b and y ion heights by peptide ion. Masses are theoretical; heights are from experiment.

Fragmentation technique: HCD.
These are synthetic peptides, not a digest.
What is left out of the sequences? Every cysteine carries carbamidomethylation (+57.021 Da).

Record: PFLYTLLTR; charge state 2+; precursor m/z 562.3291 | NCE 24
175.12 | 4% "y(1)+"
245.13 | 100% "b(2)+"
276.17 | 8% "y(2)+"
358.21 | 57% "b(3)+"
389.25 | 12% "y(3)+"
440.27 | 1% "y(7)++"
502.33 | 13% "y(4)+"
513.80 | 3% "y(8)++"
521.28 | 16% "b(4)+"
603.38 | 42% "y(5)+"
622.32 | 5% "b(5)+"
735.41 | 4% "b(6)+"
766.45 | 71% "y(6)+"
848.49 | 3% "b(7)+"
879.53 | 87% "y(7)+"
1026.60 | 22% "y(8)+"

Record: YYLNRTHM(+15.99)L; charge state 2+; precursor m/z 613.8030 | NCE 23
279.14 | 37% "y(2)+"
327.13 | 38% "b(2)+"
416.20 | 13% "y(3)+"
440.22 | 5% "b(3)+"
450.74 | 41% "y(7)++"
474.74 | 21% "b(7)++"
517.24 | 6% "y(4)+"
532.27 | 24% "y(8)++"
548.26 | 100% "b(8)++"
673.35 | 8% "y(5)+"
710.36 | 11% "b(5)+"
787.39 | 31% "y(6)+"
811.41 | 13% "b(6)+"
900.47 | 64% "y(7)+"
948.47 | 50% "b(7)+"
1063.54 | 6% "y(8)+"

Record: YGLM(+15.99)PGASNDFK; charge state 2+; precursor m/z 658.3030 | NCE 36
147.11 | 10% "y(1)+"
221.09 | 39% "b(2)+"
294.18 | 28% "y(2)+"
334.18 | 56% "b(3)+"
409.21 | 5% "y(3)+"
418.20 | 5% "y(8)++"
481.21 | 10% "b(4)+"
523.25 | 7% "y(4)+"
610.28 | 12% "y(5)+"
681.32 | 8% "y(6)+"
738.34 | 18% "y(7)+"
835.39 | 100% "y(8)+"
982.43 | 3% "y(9)+"

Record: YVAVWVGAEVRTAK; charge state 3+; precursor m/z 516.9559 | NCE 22
147.11 | 1% "y(1)+"
218.15 | 1% "y(2)+"
263.14 | 17% "b(2)+"
287.69 | 1% "y(5)++"
319.20 | 1% "y(3)+"
334.18 | 5% "b(3)+"
387.73 | 1% "y(7)++"
416.24 | 2% "y(8)++"
433.24 | 1% "b(4)+"
465.77 | 3% "y(9)++"
475.30 | 1% "y(4)+"
558.81 | 15% "y(10)++"
574.37 | 1% "y(5)+"
608.35 | 11% "y(11)++"
619.32 | 1% "b(5)+"
643.86 | 100% "y(12)++"
666.36 | 1% "b(12)++"
693.40 | 7% "y(13)++"
701.88 | 1% "b(13)++"
703.41 | 1% "y(6)+"
718.39 | 1% "b(6)+"
774.45 | 1% "y(7)+"
775.41 | 1% "b(7)+"
831.47 | 3% "y(8)+"
930.54 | 1% "y(9)+"
1116.62 | 1% "y(10)+"

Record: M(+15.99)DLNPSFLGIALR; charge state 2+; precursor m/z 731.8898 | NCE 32
175.12 | 5% "y(1)+"
263.07 | 47% "b(2)+"
288.20 | 2% "y(2)+"
359.24 | 9% "y(3)+"
376.15 | 48% "b(3)+"
472.32 | 2% "y(4)+"
487.30 | 7% "y(9)++"
490.20 | 16% "b(4)+"
529.35 | 16% "y(5)+"
544.32 | 1% "y(10)++"
587.25 | 1% "b(5)+"
642.43 | 11% "y(6)+"
674.28 | 1% "b(6)+"
789.50 | 8% "y(7)+"
821.35 | 1% "b(7)+"
876.53 | 8% "y(8)+"
934.43 | 1% "b(8)+"
973.58 | 100% "y(9)+"
991.46 | 1% "b(9)+"
1087.63 | 30% "y(10)+"
1104.54 | 1% "b(10)+"
1200.71 | 5% "y(11)+"
1315.74 | 1% "y(12)+"

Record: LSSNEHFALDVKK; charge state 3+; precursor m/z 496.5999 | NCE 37
147.11 | 100% "y(1)+"
201.12 | 35% "b(2)+"
275.21 | 89% "y(2)+"
374.28 | 85% "y(3)+"
479.28 | 31% "y(8)++"
489.30 | 29% "y(4)+"
543.80 | 6% "y(9)++"
600.82 | 8% "y(10)++"
602.39 | 21% "y(5)+"
644.34 | 27% "y(11)++"
673.42 | 50% "y(6)+"
687.85 | 66% "y(12)++"
815.37 | 3% "b(7)+"
820.49 | 63% "y(7)+"
886.41 | 27% "b(8)+"
957.55 | 34% "y(8)+"
1086.59 | 10% "y(9)+"
1114.52 | 2% "b(10)+"
1200.64 | 3% "y(10)+"

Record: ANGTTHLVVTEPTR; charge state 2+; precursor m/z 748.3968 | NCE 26
175.12 | 9% "y(1)+"
186.09 | 3% "b(2)+"
243.11 | 4% "b(3)+"
276.17 | 3% "y(2)+"
344.16 | 6% "b(4)+"
373.22 | 65% "y(3)+"
502.26 | 19% "y(4)+"
526.30 | 28% "y(9)++"
576.82 | 22% "y(10)++"
582.26 | 36% "b(6)+"
603.31 | 53% "y(5)+"
627.35 | 10% "y(11)++"
655.86 | 41% "y(12)++"
695.35 | 66% "b(7)+"
702.38 | 83% "y(6)+"
712.88 | 15% "y(13)++"
794.42 | 51% "b(8)+"
801.45 | 100% "y(7)+"
893.48 | 27% "b(9)+"
914.53 | 59% "y(8)+"
994.53 | 7% "b(10)+"
1051.59 | 54% "y(9)+"
1123.57 | 26% "b(11)+"
1152.64 | 24% "y(10)+"
1310.71 | 7% "y(12)+"
1321.67 | 3% "b(13)+"

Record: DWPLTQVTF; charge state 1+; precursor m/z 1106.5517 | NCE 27
267.13 | 8% "y(2)+"
302.11 | 31% "b(2)+"
399.17 | 31% "b(3)+"
494.26 | 12% "y(4)+"
512.25 | 21% "b(4)+"
613.30 | 23% "b(5)+"
741.36 | 19% "b(6)+"
805.45 | 100% "y(7)+"
840.43 | 62% "b(7)+"
941.47 | 26% "b(8)+"

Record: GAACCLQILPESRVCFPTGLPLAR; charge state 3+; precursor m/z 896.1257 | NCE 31
129.07 | 4% "b(2)+"
175.12 | 6% "y(1)+"
200.10 | 5% "b(3)+"
246.16 | 1% "y(2)+"
360.13 | 7% "b(4)+"
412.75 | 1% "y(8)++"
456.29 | 3% "y(4)+"
486.29 | 1% "y(9)++"
520.16 | 5% "b(5)+"
626.40 | 2% "y(6)+"
633.25 | 8% "b(6)+"
693.89 | 1% "y(12)++"
727.45 | 1% "y(7)+"
737.40 | 18% "y(13)++"
761.31 | 6% "b(7)+"
801.92 | 2% "y(14)++"
824.50 | 9% "y(8)+"
850.45 | 100% "y(15)++"
874.39 | 7% "b(8)+"
906.99 | 65% "y(16)++"
963.54 | 45% "y(17)++"
971.57 | 2% "y(9)+"
987.48 | 4% "b(9)+"
1027.56 | 44% "y(18)++"
1084.11 | 22% "y(19)++"
1131.60 | 3% "y(10)+"
1164.12 | 17% "y(20)++"
1230.67 | 1% "y(11)+"
1244.14 | 4% "y(21)++"
1279.66 | 2% "y(22)++"